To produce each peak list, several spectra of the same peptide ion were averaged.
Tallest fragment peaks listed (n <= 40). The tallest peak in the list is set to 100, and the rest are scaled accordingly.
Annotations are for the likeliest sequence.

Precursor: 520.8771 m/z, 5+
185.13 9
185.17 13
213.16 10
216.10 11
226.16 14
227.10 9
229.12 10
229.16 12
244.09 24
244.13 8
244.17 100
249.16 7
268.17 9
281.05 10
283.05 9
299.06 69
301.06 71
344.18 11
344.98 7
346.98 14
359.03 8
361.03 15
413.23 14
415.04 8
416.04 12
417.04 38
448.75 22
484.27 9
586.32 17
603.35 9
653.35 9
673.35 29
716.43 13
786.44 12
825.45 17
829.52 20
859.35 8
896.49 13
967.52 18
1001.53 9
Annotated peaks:
244.17	y2+
586.32	y5+
673.35	y6+
786.44	y7+
1001.53	y9+
825.45	b8+
413.23	b8++
896.49	b9+
448.75	b9++
967.52	b10+
484.27	b10++
226.16	y2-H2O+
268.17	b3-H2O+
Top hit: ATLKPEGQAALDQLYSQLSNLDPK - 0.90
PTMs: none
Calculated monoisotopic mass: 2599.3493 Da
Share of listed intensity explained: 39%
Cleavages seen: 8 of 23
Organism: Escherichia coli
Order taken from the database: A1-Q8, L11-Y15, S16-Q17, N20-D22, P23-K24

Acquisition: Origin (species): Escherichia coli. Precursor fragmentation: HCD.